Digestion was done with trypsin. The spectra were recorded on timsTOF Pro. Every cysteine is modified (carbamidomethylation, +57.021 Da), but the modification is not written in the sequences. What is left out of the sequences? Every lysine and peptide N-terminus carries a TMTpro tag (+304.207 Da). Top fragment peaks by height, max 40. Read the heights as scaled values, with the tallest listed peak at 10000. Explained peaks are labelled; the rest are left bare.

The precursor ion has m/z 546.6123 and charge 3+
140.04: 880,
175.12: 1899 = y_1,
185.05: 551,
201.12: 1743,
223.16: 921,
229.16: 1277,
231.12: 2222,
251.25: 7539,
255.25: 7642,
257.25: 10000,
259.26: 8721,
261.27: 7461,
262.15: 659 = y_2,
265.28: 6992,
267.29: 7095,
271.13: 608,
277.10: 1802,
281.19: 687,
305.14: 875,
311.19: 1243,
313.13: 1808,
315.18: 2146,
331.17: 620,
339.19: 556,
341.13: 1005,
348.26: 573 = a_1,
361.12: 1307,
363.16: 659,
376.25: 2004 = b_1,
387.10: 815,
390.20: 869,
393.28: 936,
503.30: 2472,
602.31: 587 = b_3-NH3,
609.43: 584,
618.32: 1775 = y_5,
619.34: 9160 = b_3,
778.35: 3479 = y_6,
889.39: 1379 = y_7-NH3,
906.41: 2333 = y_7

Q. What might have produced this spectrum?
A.
- AQDIQCDLQSR - confident

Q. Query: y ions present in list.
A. y1, y2, y5, y6 and y7.

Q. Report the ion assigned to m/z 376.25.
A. That's b_1 at m/z 376.25, in other words the first residue (A), charge 1+.